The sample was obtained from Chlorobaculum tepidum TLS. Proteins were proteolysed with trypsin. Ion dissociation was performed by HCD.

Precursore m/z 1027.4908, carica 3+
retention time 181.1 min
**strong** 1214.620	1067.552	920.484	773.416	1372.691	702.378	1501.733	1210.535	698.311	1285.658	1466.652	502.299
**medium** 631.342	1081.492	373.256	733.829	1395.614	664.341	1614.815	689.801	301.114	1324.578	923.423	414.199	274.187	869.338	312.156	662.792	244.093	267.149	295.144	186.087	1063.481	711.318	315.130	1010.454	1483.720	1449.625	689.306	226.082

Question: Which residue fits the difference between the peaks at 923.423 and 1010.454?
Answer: A gap of 87.031 fits serine (S), residue mass 87.032.

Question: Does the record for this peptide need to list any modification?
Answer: No.

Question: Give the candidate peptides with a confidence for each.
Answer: GENIIHGSDSAENAAIESAFFFAAEEVVR
Estimated confidence: 0.99
Other candidates: none

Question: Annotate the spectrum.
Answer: 186.087: internal-NA, 226.082: internal-EN-H2O, 244.093: internal-EN, 267.149: internal-FF-CO, 274.187: y2+, 295.144: internal-FF, 301.114: b3+, 315.130: internal-AEN, 373.256: y3+, 414.199: b4+, 502.299: y4+, 631.342: y5+, 662.792: b13++, 664.341: b6+, 689.306: b14-H2O++, 689.801: b14-NH3++, 698.311: b14++, 702.378: y6+, 733.829: b15++, 773.416: y7+, 920.484: y8+, 923.423: b9+, 1010.454: b10+, 1063.481: b11-H2O+, 1067.552: y9+, 1081.492: b11+, 1210.535: b12+, 1214.620: y10+, 1285.658: y11+, 1324.578: b13+, 1372.691: y12+, 1395.614: b14+, 1449.625: b15-NH3+, 1466.652: b15+, 1483.720: y13-H2O+, 1501.733: y13+, 1614.815: y14+

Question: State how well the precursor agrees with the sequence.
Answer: Calculated m/z: 1027.4914; error: -0.6 ppm.

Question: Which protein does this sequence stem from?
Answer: Nucleoside diphosphate kinase (ndk, Q8KAZ6), residues 110 to 138.

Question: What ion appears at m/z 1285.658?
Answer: m/z 1285.658, ion y11+, the last 11 residues (AFFFAAEEVVR), charge 1+.

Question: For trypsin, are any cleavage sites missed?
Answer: No.